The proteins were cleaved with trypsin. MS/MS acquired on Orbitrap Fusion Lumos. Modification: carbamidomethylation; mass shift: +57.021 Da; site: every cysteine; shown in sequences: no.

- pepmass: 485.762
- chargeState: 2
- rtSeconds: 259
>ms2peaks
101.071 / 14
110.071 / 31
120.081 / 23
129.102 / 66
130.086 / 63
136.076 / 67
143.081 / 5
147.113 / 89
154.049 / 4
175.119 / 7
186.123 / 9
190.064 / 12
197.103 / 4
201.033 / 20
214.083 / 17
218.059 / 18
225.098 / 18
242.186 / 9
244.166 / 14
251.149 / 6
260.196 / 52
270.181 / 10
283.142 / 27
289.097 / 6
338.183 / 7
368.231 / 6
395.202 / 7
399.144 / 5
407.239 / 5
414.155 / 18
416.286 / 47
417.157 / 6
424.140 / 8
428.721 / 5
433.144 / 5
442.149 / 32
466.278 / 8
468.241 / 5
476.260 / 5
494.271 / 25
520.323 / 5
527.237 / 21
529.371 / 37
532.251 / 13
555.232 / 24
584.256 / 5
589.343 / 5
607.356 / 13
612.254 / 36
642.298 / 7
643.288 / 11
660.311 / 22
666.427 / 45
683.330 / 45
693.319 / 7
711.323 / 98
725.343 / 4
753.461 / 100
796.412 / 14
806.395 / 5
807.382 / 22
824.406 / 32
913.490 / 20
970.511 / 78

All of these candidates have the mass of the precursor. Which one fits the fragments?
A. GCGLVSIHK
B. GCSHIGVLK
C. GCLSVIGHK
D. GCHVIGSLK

B fits best.

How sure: 0.99
Peak labels: 110.071 is immonium H, 129.102 is y1-H2O, 130.086 is y1-NH3, 147.113 is y1, 190.064 is a2, 197.103 is internal-SH-CO, 218.059 is b2, 225.098 is internal-SH, 242.186 is y2-H2O, 251.149 is internal-HI, 260.196 is y2, 270.181 is internal-IGV, 338.183 is internal-SHI, 368.231 is y7-H2O^2, 395.202 is internal-SHIG, 407.239 is internal-HIGV, 414.155 is a4, 416.286 is y4, 424.140 is b4-H2O, 442.149 is b4, 527.237 is a5, 529.371 is y5, 555.232 is b5, 584.256 is a6, 612.254 is b6, 666.427 is y6, 683.330 is a7, 711.323 is b7, 753.461 is y7, 796.412 is a8, 806.395 is b8-H2O, 824.406 is b8, 913.490 is y8, 970.511 is p